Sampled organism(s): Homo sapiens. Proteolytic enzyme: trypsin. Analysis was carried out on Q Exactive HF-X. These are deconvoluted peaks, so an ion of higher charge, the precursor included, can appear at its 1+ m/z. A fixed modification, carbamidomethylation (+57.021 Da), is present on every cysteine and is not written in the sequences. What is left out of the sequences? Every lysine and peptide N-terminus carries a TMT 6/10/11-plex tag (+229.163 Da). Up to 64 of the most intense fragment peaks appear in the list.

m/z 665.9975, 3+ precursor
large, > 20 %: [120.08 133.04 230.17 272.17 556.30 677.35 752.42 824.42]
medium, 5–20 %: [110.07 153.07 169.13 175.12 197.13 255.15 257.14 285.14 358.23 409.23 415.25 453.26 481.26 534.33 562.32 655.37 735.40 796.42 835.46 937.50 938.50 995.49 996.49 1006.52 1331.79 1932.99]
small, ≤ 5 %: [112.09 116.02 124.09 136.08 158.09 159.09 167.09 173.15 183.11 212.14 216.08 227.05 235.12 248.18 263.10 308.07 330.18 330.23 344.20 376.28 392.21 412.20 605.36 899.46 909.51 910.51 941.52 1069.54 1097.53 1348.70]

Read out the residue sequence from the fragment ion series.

Precursor m/z 665.9975 at 3+ works out to 1994.971 Da neutral mass.

y ions read from the C-terminal end; the starting point is water plus a proton (19.018):
y1 175.12: +156.10 = R
y2 272.17: +97.05 = P
y3 409.23: +137.06 = H
y4 556.30: +147.07 = F
y5 655.37: +99.07 = V
y6 752.42: +97.05 = P
y7 899.46: +147.04 = M(+15.99)
The last y ion falls 1096.52 short of MH+, which corresponds to a gap of unknown composition

Beginning at a proton (1.007), read the b ions from the N-terminus:
b1 358.23: +357.22 = Q with the terminal +229.16
b2 415.25: +57.02 = G
b3 562.32: +147.07 = F
b4 677.35: +115.03 = D
b5 824.42: +147.07 = F
b6 937.50: +113.08 = L/I
b7 1097.53: +160.03 = C(+57.02)

The matching peptide is QGFDFLCM[Oxidation]PVFHPR; 1994.970 Da is its calculated mass. These steps cannot tell L from I.

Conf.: secure
Explained peaks:
y1 175.12
y2 272.17
y3 409.23
y4 556.30
y5 655.37
y6 752.42
y7 899.46
b1 358.23
b2 415.25
b3 562.32
b4 677.35
b5 824.42
b6 937.50
b7 1097.53
y1-NH3 158.09
y2-NH3 255.15
y3-NH3 392.21
y6-NH3 735.40
y7-CH4SO 835.46
y8-CH4SO 995.49
a1 330.23
a3 534.33
a5 796.42
a6 909.51
a7 1069.54
int. PV-CO 169.13
int. PV 197.13
int. HP 235.12
int. FH-CO 257.14
int. FD 263.10
int. FH 285.14
int. CM[Oxidation] 308.07
int. PVF 344.20
int. PVFH 481.26
imm H 110.07
imm R-NH3 112.09
imm F 120.08
imm C(cam) 133.04
cleaved tag 230.17